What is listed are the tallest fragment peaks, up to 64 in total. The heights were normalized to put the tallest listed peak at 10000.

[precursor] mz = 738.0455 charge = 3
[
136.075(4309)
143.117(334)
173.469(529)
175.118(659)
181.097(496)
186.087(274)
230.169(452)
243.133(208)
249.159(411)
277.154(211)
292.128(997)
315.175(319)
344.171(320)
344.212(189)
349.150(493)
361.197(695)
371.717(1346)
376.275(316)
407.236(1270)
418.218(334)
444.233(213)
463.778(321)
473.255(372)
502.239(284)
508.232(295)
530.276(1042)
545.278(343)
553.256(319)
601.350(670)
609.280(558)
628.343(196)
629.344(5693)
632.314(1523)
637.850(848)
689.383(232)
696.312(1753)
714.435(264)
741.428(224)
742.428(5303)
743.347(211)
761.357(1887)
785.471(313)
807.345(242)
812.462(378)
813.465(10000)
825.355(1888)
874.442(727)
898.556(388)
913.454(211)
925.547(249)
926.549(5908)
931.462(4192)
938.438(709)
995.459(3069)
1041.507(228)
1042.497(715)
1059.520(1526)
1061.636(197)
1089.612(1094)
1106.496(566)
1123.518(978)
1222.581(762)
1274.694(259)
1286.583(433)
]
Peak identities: 175.118 = y1 +R, 361.197 = y2 +W, 508.232 = y3 +M[Oxidation], 609.280 = y4 +T, 696.312 = y5 +S, 825.355 = y6 +E, 938.438 = y7 +L, 995.459 = y8 +G, 1123.518 = y9 +Q, 1286.583 = y10 +Y, 344.212 = b1 +[TMT6plex]-N, 473.255 = b2 +E, 530.276 = b3 +G, 629.344 = b4 +V, 742.428 = b5 +L, 813.465 = b6 +A, 926.549 = b7 +L, 1089.612 = b8 +Y, 1274.694 = b10 +QG, 344.171 = y2-NH3, 444.233 = y3-CH4SO, 545.278 = y4-CH4SO, 632.314 = y5-CH4SO, 761.357 = y6-CH4SO, 807.345 = y6-H2O, 874.442 = y7-CH4SO, 931.462 = y8-CH4SO, 1059.520 = y9-CH4SO, 1106.496 = y9-NH3, 553.256 = y9-H2O++, 1222.581 = y10-CH4SO, 601.350 = a4, 714.435 = a5, 785.471 = a6, 898.556 = a7, 186.087 = int(QG), 243.133 = int(LE), 249.159 = int(LY-CO), 277.154 = int(LY), 292.128 = int(YQ), 349.150 = int(YQG), 136.075 = immonium Y, 230.169 = intact tag
Call: [TMT6plex]-NEGVLALYQGLESTM[Oxidation]WR 0.99
Calculated monoisotopic mass: 2211.1197 Da; Precursor mass error: -2.3 ppm; Matched intensity: 87%; Bond coverage: 16 of 16; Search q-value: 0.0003; Source protein: Putative mitochondrial 2-oxodicarboxylate carrier protein (CTHT_0042330, G0SAH7); Taxon: Chaetomium thermophilum; Observed mass: 2211.115 Da

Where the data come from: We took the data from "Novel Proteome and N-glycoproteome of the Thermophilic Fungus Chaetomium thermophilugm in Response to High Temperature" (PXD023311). Species sampled: Thermochaetoides thermophila. Sample details: strain: CGMCC 3.17990; material: mycelium; medium: CCM medium; time: 3 days growth; temperature: 30, 50 and 55 °C mixed in one TMT set; fraction: 11. Digestion enzyme: trypsin. Acquired on Q Exactive Plus with HCD.